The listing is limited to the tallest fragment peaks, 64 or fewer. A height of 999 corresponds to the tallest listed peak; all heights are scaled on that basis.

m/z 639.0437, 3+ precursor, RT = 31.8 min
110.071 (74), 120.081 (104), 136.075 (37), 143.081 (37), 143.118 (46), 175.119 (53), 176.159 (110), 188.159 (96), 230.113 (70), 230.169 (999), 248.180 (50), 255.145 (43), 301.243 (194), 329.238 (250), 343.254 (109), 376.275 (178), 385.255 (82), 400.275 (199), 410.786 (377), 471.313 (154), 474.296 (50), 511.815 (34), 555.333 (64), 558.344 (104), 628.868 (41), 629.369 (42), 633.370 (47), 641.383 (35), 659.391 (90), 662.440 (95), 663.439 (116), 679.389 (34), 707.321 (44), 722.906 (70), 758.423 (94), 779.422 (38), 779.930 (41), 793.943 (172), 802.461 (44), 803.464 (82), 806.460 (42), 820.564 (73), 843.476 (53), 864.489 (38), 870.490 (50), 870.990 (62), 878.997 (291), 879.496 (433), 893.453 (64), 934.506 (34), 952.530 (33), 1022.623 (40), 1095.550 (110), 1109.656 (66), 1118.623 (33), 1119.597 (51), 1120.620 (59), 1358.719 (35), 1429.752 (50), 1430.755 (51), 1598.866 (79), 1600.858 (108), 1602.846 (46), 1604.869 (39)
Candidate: [TMT6plex]-VAASTFSSDSK[TMT6plex]K[TMT6plex]
Chance of being right: 99%
Modified residues: a TMT 6/10/11-plex tag on the N-terminus, a TMT 6/10/11-plex tag on K11 and a TMT 6/10/11-plex tag on K12
Monoisotopic mass: 1914.1031 Da
Precursor error: +3.2 ppm
Bond coverage: 9 of 11
Protein match: U3 small nucleolar RNA-associated protein 18 homolog (UTP18, Q9Y5J1)
Residues: 385-396
Species: Homo sapiens
Observed mass: 1914.109 Da
Peak assignments:
  376.275 y1
  820.564 y3
  410.786 y3++
  1022.623 y5
  511.815 y5++
  1109.656 y6
  555.333 y6++
  628.868 y7++
  679.389 y8++
  722.906 y9++
  758.423 y10++
  793.943 y11++
  329.238 b1
  400.275 b2
  471.313 b3
  558.344 b4
  659.391 b5
  806.460 b6
  1095.550 b9
  641.383 b5-H2O
  301.243 a1
  633.370 prec-NH3+++
  230.113 internal-AAS
  120.081 imm. F
  230.169 cleaved tag
  629.369 y7++ isotope

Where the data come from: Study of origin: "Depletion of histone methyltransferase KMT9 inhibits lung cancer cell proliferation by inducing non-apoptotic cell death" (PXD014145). Taxonomy: Homo sapiens. Enzymatic digestion was performed using trypsin. The instrument was Q Exactive, and the fragmentation method was HCD.